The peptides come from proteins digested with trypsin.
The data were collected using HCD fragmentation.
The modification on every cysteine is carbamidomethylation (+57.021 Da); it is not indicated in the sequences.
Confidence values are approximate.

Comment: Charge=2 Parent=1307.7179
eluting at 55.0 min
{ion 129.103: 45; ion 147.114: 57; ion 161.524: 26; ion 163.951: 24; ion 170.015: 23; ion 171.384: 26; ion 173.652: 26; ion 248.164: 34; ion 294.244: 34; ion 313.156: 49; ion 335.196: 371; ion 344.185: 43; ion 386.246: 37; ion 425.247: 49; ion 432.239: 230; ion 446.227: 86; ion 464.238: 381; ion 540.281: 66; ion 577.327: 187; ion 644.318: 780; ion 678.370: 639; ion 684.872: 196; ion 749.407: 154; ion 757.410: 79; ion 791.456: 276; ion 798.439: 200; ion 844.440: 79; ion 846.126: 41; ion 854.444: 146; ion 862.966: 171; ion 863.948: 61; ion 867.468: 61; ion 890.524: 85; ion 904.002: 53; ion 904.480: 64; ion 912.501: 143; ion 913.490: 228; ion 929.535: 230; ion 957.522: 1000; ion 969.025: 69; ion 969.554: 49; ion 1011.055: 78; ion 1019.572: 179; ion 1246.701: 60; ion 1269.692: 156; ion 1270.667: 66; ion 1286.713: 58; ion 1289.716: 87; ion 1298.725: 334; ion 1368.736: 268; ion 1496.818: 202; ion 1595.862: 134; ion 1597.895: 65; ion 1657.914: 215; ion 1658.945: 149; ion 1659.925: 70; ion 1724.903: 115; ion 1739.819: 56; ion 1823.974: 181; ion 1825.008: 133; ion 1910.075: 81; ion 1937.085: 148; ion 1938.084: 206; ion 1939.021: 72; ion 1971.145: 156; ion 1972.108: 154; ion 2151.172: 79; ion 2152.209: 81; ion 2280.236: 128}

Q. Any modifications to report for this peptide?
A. No, nothing to report.

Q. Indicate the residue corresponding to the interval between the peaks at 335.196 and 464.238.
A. Gap: 129.042 | Match: glutamate (E) | Residue mass: 129.043

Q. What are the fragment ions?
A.
129.103	y1-H2O
147.114	y1
248.164	y2
313.156	internal PTN
335.196	y3
344.185	internal TIE
432.239	b3
446.227	y4-H2O
464.238	y4
540.281	internal PTNVQ
577.327	y5
644.318	b5
678.370	y6
684.872	b12²⁺
757.410	b6
791.456	y7
798.439	b14²⁺
844.440	b7
854.444	b15-NH3²⁺
862.966	b15²⁺
890.524	y8
912.501	b16²⁺
929.535	y17²⁺
957.522	b8
969.025	b17²⁺
1011.055	b18-NH3²⁺
1019.572	y9
1246.701	y11
1298.725	prec-H2O²⁺
1368.736	b12
1496.818	b13
1595.862	b14
1657.914	y15
1724.903	b15
1823.974	b16
1937.085	b17
1938.084	b17 13C
1971.145	y18
2151.172	b19
2280.236	b20

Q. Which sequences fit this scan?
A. RFQPDLSLPTNVQVEVITIESTK
P(correct): 99%

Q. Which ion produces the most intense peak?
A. The ion b8 gives the peak at m/z 957.522; it corresponds to the first 8 residues (RFQPDLSL), charge 1+.

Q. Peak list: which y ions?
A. y1, y2, y3, y4, y5, y6, y7, y8, y9, y11, y15, y17 and y18.

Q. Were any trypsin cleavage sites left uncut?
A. 1, after R1.